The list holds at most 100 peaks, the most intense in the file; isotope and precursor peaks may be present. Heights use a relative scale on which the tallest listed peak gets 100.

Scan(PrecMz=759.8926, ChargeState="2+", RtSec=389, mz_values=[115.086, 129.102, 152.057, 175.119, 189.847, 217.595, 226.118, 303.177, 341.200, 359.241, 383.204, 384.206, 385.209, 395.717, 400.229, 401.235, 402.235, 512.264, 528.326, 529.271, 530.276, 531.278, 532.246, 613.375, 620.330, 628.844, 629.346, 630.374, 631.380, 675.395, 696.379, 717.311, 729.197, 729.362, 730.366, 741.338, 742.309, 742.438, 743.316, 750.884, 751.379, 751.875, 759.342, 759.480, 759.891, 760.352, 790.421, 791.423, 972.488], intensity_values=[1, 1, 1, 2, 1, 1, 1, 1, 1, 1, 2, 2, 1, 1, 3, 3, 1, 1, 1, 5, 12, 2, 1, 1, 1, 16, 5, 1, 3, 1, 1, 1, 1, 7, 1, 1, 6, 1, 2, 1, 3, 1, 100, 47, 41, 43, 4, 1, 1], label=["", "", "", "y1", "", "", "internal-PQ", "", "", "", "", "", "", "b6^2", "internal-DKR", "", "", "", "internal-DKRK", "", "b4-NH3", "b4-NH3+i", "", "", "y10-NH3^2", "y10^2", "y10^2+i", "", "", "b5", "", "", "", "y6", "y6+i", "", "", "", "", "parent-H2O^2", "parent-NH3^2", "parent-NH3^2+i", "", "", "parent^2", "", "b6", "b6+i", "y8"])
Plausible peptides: {"FDKRKDPQSQNR": 0.90}
Modifications: none | Formula: C63H103N23O21 | Error: +0.5 ppm | Explained intensity: 31% | Backbone bonds with an ion: 5 of 11 | Measured neutral mass: 1517.771 Da

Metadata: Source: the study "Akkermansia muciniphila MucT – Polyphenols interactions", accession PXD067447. The sample under study is from Akkermansia muciniphila ATCC BAA-835. Recorded for this sample: strain: MucT (ATCC BAA-835); material: cells; medium: basal medium; treatment: vehicle control; time: 21 h. Cleaved with trypsin. Fragment spectra were generated by HCD and measured on Orbitrap Exploris 480.